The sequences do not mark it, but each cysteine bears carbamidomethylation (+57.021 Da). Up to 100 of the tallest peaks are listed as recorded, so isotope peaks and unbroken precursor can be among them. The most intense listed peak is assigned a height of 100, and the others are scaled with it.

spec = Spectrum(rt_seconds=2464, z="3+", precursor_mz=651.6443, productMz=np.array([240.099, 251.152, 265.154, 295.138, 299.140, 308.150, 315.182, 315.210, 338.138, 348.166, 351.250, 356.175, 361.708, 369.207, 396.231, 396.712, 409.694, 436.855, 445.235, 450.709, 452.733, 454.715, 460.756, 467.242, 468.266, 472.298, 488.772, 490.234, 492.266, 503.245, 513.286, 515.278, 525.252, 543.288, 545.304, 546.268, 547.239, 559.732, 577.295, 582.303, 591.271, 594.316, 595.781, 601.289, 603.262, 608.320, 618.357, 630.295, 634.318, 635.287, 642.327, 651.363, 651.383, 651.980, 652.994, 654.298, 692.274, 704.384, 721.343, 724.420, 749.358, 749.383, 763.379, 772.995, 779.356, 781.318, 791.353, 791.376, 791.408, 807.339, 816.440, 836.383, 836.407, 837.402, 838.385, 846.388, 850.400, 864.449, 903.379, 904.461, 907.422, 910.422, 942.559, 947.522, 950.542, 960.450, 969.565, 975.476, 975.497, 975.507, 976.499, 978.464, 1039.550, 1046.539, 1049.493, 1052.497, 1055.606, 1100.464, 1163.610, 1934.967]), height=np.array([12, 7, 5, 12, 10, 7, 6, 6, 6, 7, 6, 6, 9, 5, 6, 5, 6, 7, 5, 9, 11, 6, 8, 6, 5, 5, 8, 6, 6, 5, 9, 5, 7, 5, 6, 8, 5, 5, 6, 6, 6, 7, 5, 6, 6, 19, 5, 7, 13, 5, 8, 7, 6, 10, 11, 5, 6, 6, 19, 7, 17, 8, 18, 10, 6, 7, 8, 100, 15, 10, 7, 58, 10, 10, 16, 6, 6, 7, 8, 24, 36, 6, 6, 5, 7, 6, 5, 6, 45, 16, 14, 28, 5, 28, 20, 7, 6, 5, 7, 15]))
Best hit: SRAEFEALAAASGFTHCK
Confidence in the match: good, 90%
Modifications: only the fixed ones
Molecular formula: C84H129N25O27S
Monoisotopic mass: 1951.9210 Da
Intensity explained: 40%
Cleavages seen: 7 of 17
Precursor neutral mass: 1951.911 Da
Peak labels: 791.376 (b7), 836.383 (y7), 975.497 (b9), 907.422 (y8), 1046.539 (b10), 978.464 (y9), 904.461 (b8), 1049.493 (y10), 763.379 (a7), 749.358 (y6), 976.499 (b9 iso1), 452.733 (b8++), 525.252 (y10++), 409.694 (y7-H2O++), 315.182 (b3), 960.450 (y9-H2O)

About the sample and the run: Sample organism: Arabidopsis thaliana. Conditions of this sample: material: seedlings; time: 10 days; extract: anti-GFP immunoprecipitation. The protein sample was treated with trypsin for digestion. Instrument: timsTOF Pro, CID.